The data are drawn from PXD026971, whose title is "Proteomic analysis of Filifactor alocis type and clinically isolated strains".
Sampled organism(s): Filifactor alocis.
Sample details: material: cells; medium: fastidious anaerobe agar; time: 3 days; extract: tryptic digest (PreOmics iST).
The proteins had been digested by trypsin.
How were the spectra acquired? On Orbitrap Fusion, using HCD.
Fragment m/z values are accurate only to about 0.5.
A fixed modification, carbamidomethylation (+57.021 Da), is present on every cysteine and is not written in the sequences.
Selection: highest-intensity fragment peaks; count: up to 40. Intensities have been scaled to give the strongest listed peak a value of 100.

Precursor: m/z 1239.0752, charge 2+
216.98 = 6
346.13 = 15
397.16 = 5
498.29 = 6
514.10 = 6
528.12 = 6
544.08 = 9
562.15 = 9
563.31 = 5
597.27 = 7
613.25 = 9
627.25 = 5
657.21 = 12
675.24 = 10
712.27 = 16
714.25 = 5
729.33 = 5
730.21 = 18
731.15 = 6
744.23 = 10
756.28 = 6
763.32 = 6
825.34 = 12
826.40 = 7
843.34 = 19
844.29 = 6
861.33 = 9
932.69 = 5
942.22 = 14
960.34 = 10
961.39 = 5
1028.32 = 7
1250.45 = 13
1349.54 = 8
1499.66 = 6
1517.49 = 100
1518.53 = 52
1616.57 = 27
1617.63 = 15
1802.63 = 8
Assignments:
763.32,y7
1250.45,y11
1349.54,y12 +V
1517.49,y14 +PA
1616.57,y15 +V
216.98,b2 +SE
346.13,b3 +E
562.15,b5 +TD
675.24,b6 +L
861.33,b8 +SV
960.34,b9 +V
1499.66,y14-H2O
544.08,b5-H2O
657.21,b6-H2O
744.23,b7-H2O
843.34,b8-H2O
961.39,b9 M+1
1518.53,y14 M+1
1617.63,y15 M+1
What it could be: {"SEETDLSVVPAVEQTEASDVEDK": "probable, 90%"}
Cleavages seen: 9 of 22; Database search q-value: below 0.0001; Protein's organism: Filifactor alocis; Order taken from the database: S1-E2, T4-D5, S7-V8, P10-A11, E13-E16, A17-K23